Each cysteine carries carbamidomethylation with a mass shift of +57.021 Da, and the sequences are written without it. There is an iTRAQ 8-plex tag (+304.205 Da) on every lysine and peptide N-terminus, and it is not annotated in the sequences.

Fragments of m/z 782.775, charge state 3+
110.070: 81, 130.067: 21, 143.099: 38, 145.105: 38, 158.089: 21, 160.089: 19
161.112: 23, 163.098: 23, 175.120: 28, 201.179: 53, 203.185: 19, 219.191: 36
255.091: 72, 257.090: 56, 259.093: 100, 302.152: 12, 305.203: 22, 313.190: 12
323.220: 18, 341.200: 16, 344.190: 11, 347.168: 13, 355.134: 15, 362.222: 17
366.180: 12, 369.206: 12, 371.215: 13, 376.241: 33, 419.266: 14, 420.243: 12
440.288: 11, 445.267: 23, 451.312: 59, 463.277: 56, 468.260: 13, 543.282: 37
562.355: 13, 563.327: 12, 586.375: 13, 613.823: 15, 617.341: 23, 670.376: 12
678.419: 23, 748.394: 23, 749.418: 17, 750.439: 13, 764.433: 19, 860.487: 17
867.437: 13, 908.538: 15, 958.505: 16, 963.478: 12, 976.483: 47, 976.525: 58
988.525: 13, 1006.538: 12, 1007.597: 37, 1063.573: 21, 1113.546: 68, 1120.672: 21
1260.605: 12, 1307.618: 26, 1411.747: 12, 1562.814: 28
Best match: ASPGMLDHIIVETGGIK (prob. 0.99)
Mods: only the fixed ones
Molecular formula: C90[13C]14H176N26[15N]2O30S
Bonds covered: 10 of 16
Protein's organism: Arachis hypogaea
Observed mass: 2345.303 Da
Order not shown by the fragments: P3-G4, L6-D7, E12-I16
Explained peaks: 110.07 H immonium, 1113.55 b8, 451.31 y1, 976.53 b7, 463.28 b2, 1007.60 y7, 376.24 b1, 617.34 b4, 748.39 b5, 445.27 b2-18, 1120.67 y8, 958.51 b7-18, 613.82 b9^2, 908.54 y6, 670.38 b10^2, 302.15 internal-GML

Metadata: The sample was taken from Arachis hypogaea. The sample: run type: fraction series; material: shell; extract: high-pH reversed-phase peptide fraction; itraq channels: mixed treatment conditions. Digestion was done with trypsin. The measurements were made on TripleTOF 5600.